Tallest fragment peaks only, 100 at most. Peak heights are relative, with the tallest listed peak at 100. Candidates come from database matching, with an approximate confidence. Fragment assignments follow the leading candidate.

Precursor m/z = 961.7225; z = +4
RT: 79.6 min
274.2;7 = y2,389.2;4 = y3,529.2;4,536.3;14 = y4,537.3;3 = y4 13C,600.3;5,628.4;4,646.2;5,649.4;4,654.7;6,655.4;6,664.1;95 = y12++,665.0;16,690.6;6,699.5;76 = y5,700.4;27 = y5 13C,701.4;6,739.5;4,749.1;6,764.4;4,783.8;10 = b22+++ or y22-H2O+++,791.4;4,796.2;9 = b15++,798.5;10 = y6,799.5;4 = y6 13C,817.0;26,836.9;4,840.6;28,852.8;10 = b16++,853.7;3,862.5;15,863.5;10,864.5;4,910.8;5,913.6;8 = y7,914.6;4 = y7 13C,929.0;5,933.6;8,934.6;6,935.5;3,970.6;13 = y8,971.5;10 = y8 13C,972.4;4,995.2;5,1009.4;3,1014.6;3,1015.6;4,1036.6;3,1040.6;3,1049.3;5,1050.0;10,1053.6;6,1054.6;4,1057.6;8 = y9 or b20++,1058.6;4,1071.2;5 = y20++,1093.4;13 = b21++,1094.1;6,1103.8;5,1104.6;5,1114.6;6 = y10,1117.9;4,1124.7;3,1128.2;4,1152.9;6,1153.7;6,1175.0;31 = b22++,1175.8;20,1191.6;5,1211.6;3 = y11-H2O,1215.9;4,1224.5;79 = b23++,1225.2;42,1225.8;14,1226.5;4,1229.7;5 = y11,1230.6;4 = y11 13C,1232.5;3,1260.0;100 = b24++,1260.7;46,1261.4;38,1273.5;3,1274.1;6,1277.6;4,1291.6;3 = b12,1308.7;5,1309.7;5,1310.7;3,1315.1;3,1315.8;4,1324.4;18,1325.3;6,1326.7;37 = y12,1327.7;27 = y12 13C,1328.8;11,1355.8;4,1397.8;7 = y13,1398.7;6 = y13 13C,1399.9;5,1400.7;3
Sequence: ATGHIPEMIDLIGELLDTGHAYVAPDGSGDVYFDVR, probability 99%
Calculated mass: 3842.8462 Da
Bond coverage: 16 of 35
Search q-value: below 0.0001
Taxon: Cutibacterium granulosum

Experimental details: In terms of species, the sample is from Cutibacterium granulosum DSM 20700. The protease here was trypsin. Fragmentation by CID; spectra measured on Orbitrap Fusion Lumos. Low-resolution MS/MS; allow 0.5 m/z on fragment masses.